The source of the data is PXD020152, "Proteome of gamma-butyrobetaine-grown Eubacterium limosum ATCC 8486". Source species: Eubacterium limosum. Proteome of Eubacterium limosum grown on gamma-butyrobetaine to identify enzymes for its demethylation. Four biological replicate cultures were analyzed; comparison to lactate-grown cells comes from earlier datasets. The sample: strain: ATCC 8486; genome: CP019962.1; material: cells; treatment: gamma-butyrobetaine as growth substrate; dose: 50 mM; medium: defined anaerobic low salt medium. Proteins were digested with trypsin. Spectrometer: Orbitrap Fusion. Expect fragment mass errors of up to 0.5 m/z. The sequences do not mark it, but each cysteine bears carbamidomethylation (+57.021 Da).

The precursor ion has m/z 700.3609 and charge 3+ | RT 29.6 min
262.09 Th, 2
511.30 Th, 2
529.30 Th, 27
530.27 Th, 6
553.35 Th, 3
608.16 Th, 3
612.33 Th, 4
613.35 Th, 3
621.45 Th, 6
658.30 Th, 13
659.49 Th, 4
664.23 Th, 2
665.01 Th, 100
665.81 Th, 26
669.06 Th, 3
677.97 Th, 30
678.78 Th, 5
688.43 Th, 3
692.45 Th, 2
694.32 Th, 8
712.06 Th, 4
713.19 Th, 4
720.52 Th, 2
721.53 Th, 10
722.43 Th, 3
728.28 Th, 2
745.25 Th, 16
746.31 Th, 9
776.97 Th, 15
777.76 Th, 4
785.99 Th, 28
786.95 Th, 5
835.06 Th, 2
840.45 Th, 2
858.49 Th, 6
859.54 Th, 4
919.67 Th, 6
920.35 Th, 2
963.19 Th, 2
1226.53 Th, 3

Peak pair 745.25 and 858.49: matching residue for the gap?
The gap is 113.24, which matches leucine or isoleucine (L/I), residue mass 113.08.

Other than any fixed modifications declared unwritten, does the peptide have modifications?
No reportable modification.

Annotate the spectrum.
262.09  y2
529.30  y5
658.30  y6
745.25  y7
858.49  y8
621.45  b11(2+)
677.97  b12(2+)
721.53  b13(2+)
785.99  b14(2+)
919.67  b17(2+)
963.19  b18(2+)
612.33  b11-18(2+)
669.06  b12-18(2+)
776.97  b14-18(2+)
530.27  y5 iso1
659.49  y6 iso1
746.31  y7 iso1
859.54  y8 iso1

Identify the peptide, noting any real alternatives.
KLESEGAYVTYLSEPVASR
Chance of being right: 99%

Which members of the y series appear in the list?
y2, y5, y6, y7 and y8.

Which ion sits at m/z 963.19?
The annotation at m/z 963.19 is b18(2+), which stands for the first 18 residues (KLESEGAYVTYLSEPVAS), charge 2+.

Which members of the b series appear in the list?
b11, b12, b13, b14, b17 and b18.